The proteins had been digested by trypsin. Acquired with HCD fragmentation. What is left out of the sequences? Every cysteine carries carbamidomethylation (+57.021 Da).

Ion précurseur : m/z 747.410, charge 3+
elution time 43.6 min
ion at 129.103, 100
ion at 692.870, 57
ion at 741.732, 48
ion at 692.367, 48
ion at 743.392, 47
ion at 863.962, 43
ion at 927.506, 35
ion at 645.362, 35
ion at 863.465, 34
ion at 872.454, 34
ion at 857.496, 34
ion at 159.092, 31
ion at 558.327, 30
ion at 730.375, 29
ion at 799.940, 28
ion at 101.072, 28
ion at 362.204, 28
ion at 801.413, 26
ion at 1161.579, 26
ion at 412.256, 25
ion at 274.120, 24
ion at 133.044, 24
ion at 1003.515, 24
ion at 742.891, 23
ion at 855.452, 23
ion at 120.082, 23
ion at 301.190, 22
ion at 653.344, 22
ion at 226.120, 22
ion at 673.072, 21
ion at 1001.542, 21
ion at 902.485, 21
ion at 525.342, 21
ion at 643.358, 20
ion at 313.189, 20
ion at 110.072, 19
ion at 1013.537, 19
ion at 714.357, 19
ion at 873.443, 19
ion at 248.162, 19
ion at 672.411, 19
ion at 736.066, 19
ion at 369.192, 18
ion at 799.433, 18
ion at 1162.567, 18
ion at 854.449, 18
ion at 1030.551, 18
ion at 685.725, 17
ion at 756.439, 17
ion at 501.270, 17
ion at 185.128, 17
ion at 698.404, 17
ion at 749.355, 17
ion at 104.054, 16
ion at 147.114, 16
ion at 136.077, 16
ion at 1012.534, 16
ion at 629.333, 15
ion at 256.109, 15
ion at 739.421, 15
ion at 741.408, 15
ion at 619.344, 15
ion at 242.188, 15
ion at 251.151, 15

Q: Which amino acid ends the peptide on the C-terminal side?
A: Lysine, K.

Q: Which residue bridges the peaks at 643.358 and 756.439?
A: The gap comes to 113.081. The residue that fits is leucine or isoleucine (L/I), residue mass 113.084.

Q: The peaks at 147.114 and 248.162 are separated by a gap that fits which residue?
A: It works out to 101.048, which fits threonine (T) (residue mass 101.048).

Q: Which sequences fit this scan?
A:
1) WSIKQITPQQQEKSPVNTK, 99%

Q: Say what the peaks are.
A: 129.103 y1-18, 692.870 y12^2 isotope, 741.732 precursor-17^3, 692.367 y12^2, 863.962 y15^2 isotope, 927.506 y16^2, 645.362 y6, 863.465 y15^2, 857.496 b7, 159.092 immonium W, 558.327 y5, 799.940 y14^2 isotope, 101.072 immonium Q, 362.204 y3, 412.256 internal KSPV, 274.120 b2, 742.891 y13^2, 902.485 y8, 643.358 b5, 313.189 internal KSP, 1013.537 y9-17, 248.162 y2, 369.192 b3-18, 799.433 y14^2, 854.449 y15-18^2, 1030.551 y9, 756.439 b6, 147.114 y1, 1012.534 y9-18, 256.109 b2-18, 739.421 b6-17, 741.408 precursor-18^3

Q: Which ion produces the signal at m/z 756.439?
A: m/z 756.439 is due to b6, that is, the first 6 residues (WSIKQI), charge 1+.

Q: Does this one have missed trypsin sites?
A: The peptide has 2, after K4 and K13.